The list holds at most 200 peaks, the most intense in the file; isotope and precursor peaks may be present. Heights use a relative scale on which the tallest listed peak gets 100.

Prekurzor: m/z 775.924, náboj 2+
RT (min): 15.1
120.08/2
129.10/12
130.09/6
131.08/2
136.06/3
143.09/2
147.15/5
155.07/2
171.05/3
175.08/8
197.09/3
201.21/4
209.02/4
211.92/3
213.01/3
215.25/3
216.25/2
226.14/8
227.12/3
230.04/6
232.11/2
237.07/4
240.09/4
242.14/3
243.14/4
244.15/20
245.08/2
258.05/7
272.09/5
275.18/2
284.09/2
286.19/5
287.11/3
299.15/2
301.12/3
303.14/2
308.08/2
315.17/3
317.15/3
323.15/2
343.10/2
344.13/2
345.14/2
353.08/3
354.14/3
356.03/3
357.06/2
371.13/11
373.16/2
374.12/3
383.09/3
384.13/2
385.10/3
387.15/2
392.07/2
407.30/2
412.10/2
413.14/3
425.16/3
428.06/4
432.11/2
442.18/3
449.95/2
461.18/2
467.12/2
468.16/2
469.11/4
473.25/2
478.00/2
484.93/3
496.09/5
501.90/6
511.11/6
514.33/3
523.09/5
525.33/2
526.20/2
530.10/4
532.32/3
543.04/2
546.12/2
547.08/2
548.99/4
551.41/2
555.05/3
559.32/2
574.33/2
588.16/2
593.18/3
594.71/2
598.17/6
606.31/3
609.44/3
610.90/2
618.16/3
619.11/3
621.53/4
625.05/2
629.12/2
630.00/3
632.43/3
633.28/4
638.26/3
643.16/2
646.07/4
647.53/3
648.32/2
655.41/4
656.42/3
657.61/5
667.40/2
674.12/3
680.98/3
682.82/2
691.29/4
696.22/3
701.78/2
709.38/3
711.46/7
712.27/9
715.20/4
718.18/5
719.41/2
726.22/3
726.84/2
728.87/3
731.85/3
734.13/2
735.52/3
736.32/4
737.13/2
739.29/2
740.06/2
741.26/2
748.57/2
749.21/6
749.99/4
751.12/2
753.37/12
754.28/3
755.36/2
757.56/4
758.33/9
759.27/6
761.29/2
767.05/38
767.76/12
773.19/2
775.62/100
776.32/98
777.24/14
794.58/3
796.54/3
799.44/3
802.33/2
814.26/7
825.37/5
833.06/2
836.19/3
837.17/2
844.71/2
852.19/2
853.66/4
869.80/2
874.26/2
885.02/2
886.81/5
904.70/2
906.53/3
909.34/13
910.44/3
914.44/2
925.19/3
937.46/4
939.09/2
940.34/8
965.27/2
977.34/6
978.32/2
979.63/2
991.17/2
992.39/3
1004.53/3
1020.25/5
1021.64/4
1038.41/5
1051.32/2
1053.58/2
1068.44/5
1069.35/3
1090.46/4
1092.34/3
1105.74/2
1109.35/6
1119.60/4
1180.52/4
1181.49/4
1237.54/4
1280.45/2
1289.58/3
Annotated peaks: y1 +K 147.15, y2 +P 244.15, y4 +ST 432.11, y10 1004.53, b2 +KP 226.14, b7 749.21, b11 1119.60, y1-H2O 129.10, b2-NH3 209.02, b13-H2O 1289.58, parent-H2O^2 767.05, parent-NH3^2 767.76, Y immonium 136.06
Rank 1: KPGYTTTSLAVSTPK
How sure: 99%
Lower-ranked matches: nothing close
Molecular formula: C69H115N17O23
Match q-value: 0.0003
Observed mass: 1549.833 Da
Order taken from the database: K1-P2, G3-T5, S8-V11, S12-T13

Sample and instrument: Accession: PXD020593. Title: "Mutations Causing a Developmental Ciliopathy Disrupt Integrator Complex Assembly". Species in the dataset: Drosophila melanogaster and Homo sapiens. Protein cleavage by trypsin. Acquisition was done on Orbitrap Fusion. MS2 resolution: low (0.5 m/z tolerance).